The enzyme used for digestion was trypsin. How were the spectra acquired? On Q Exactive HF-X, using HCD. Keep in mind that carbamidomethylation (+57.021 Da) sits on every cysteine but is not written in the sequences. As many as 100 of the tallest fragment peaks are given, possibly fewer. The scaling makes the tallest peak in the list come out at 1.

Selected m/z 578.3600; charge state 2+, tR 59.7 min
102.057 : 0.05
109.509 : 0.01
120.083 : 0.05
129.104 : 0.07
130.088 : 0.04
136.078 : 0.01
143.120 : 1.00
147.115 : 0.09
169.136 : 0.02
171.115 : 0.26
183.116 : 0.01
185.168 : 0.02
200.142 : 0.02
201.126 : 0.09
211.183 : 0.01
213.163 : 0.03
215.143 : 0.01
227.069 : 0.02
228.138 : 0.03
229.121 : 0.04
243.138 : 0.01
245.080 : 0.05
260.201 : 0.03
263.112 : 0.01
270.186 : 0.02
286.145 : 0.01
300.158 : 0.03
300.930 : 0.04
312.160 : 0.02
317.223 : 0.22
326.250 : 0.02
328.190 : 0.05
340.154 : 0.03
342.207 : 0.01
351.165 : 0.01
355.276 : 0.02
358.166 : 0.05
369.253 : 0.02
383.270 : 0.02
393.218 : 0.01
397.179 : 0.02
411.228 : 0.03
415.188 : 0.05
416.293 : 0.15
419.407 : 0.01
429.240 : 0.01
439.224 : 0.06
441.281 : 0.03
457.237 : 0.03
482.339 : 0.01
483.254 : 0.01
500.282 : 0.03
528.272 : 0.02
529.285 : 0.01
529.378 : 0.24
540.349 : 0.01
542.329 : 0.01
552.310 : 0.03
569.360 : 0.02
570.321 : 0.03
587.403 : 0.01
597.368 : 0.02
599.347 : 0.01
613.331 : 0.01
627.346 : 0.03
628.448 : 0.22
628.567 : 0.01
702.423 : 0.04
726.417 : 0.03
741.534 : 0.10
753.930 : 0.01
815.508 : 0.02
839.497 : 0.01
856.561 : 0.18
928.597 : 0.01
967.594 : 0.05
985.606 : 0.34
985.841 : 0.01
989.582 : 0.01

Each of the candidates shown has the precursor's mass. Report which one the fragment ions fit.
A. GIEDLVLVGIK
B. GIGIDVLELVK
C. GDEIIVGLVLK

A, sequence GIEDLVLVGIK. Counting the matched b and y ions gives 15 for A, 4 for B and 8 for C.

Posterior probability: 0.99
Fragment ions: a2 = 143.120, y9 = 985.606, b2 = 171.115, y5 = 529.378, y3 = 317.223, y6 = 628.448, y8 = 856.561, y4 = 416.293, y7 = 741.534, y1 = 147.115, int. DL-CO = 201.126, y1-H2O = 129.104, b4 = 415.188, immonium E = 102.057, int. IED = 358.166, y9-H2O = 967.594, int. ED = 245.080, int. DLV = 328.190, y1-NH3 = 130.088, int. DL = 229.121, int. EDLV = 457.237, int. IED-H2O = 340.154, b3 = 300.158, int. LV = 213.163, a5 = 500.282, y2 = 260.201, b6 = 627.346, int. LV-CO = 185.168, int. ED-H2O = 227.069, int. VLVG = 369.253, int. LVG = 270.186, b4-H2O = 397.179, precursor-H2O^2+ = 569.360, b5 = 528.272, int. LVL = 326.250, int. LVGI = 383.270, b8 = 839.497, int. IE-CO = 215.143, int. IE = 243.138, a6 = 599.347